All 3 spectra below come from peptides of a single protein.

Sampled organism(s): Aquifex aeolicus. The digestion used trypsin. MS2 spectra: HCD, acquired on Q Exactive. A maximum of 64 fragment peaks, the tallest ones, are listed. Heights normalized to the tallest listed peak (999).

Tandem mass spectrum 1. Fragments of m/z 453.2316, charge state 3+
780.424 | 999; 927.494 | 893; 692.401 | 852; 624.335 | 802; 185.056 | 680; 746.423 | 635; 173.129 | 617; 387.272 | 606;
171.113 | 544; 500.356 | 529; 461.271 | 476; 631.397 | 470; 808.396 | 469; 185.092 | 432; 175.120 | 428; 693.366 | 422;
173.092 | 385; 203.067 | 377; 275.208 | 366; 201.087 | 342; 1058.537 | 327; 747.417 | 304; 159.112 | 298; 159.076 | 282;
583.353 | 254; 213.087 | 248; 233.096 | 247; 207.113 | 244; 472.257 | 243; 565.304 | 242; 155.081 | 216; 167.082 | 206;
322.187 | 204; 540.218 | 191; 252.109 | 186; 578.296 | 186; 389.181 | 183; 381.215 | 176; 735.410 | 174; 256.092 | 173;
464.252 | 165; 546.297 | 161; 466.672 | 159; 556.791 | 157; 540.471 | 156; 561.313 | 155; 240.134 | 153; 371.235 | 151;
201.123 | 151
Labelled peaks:
171.11,b2
275.21,y2
461.27,y4
464.25,y8++
624.34,y5
780.42,y7
927.49,y8
1058.54,y9
Call: VAEMFGVYGEKK
Assignment confidence: very strong, 99%
Other possibilities: none

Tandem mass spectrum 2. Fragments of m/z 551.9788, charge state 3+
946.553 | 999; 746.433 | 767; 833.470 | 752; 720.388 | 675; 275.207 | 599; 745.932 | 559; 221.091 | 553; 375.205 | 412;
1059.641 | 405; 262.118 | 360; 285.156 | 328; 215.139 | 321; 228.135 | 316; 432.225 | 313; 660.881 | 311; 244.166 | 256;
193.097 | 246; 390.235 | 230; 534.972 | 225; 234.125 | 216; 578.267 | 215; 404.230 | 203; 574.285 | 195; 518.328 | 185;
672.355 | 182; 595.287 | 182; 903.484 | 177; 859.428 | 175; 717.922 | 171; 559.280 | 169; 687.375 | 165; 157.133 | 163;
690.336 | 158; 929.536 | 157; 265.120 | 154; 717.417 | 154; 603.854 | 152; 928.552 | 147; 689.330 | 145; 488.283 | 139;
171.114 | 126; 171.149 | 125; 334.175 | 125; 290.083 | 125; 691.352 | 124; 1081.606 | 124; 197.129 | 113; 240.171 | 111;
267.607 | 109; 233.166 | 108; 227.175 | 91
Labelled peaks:
171.11,internal GL
193.10,a2
221.09,b2
227.18,internal IL
228.14,internal LN
234.13,internal NF-CO
262.12,internal NF
275.21,y2
285.16,internal GLN
334.18,b3
390.24,y3
432.23,internal GLNF
488.28,internal LNFI
518.33,y4
595.29,b5
603.85,y10++
660.88,y11++
717.42,y12++
717.92,y12++ M+1
720.39,y6
745.93,y13++
746.43,y13++ M+1
833.47,y7
928.55,y8-H2O
929.54,y8-NH3
946.55,y8
1059.64,y9
Call: YGLNFILLSDKDKK
Assignment confidence: very strong, 99%
Other possibilities: none

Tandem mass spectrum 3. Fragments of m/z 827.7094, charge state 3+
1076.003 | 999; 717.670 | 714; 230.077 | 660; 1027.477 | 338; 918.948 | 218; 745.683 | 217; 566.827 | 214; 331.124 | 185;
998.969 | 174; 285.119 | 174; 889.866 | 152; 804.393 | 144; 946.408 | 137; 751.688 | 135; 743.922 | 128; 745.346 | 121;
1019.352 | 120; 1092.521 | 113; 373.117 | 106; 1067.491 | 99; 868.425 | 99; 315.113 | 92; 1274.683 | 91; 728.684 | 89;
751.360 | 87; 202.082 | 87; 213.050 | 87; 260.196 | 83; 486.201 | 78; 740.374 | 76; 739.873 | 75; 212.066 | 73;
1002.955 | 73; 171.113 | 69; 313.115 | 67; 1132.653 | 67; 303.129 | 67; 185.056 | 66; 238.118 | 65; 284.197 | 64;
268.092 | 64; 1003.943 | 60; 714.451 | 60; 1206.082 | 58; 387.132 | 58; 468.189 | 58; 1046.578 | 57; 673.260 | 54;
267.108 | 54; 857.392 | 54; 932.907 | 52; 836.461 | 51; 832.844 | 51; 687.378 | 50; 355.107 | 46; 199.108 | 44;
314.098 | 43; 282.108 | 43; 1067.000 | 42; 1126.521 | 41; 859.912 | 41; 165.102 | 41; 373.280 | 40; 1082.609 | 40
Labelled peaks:
171.11,internal TP-CO
199.11,internal TP
202.08,a2
212.07,b2-H2O
213.05,b2-NH3
230.08,b2
260.20,y2
303.13,a3
313.12,b3-H2O
314.10,b3-NH3
315.11,internal PGC(cam)
331.12,b3
373.28,y3
566.83,y9++
673.26,internal PGC(cam)TQE
714.45,y6
717.67,y18+++
739.87,y12++
740.37,y12++ M+1
804.39,y13++
859.91,y14-NH3++
868.43,y14++
918.95,y15++
998.97,y16++
1027.48,y17++
1067.00,y18-H2O++
1067.49,y18-NH3++
1076.00,y18++
1126.52,y19++
1132.65,y9
Call: DNTPGC(cam)TQEAC(cam)DFRDNLNLLK
Assignment confidence: very strong, 99%
Other possibilities: none

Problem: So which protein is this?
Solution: thioredoxin-dependent peroxiredoxin (aq_495, O66785).

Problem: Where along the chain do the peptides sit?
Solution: DNTPGCTQEACDFRDNLNLLK (43-63), YGLNFILLSDKDKK (87-100), VAEMFGVYGEKK (101-112).

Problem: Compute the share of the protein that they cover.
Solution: The peptides cover 47 of the 161 residues, i.e. 29%.